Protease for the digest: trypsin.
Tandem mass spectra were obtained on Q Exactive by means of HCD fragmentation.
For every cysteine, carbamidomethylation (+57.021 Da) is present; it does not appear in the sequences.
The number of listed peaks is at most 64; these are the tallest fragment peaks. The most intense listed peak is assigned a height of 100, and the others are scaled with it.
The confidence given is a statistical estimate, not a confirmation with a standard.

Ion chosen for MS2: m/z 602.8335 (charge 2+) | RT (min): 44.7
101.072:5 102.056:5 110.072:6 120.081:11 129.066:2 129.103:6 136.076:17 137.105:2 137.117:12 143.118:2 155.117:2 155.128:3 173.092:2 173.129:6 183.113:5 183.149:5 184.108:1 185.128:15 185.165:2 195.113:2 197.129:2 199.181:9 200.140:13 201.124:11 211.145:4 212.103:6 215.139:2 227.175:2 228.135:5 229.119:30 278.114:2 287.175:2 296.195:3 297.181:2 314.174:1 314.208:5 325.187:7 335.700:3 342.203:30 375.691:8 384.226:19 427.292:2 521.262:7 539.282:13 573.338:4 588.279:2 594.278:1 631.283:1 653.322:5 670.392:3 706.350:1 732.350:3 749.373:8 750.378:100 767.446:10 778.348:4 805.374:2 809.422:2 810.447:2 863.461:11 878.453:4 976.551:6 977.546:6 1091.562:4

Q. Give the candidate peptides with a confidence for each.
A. IDIIPNPQER(+10)
Confidence: very high, 99%

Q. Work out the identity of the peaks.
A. 101.07: Q immonium | 102.06: E immonium | 183.15: internal-IP-CO | 184.11: internal-PN-CO | 185.13: y(1) | 199.18: internal-II-CO | 201.12: a(2) | 211.15: internal-IP | 212.10: internal-PN | 227.18: internal-II | 229.12: b(2) | 314.17: y(2) | 314.21: a(3) | 325.19: internal-IPN | 342.20: b(3) | 375.69: y(6)++ | 539.28: y(4) | 653.32: y(5) | 750.38: y(6) | 863.46: y(7) | 976.55: y(8) | 977.55: y(8) 13C | 1091.56: y(9)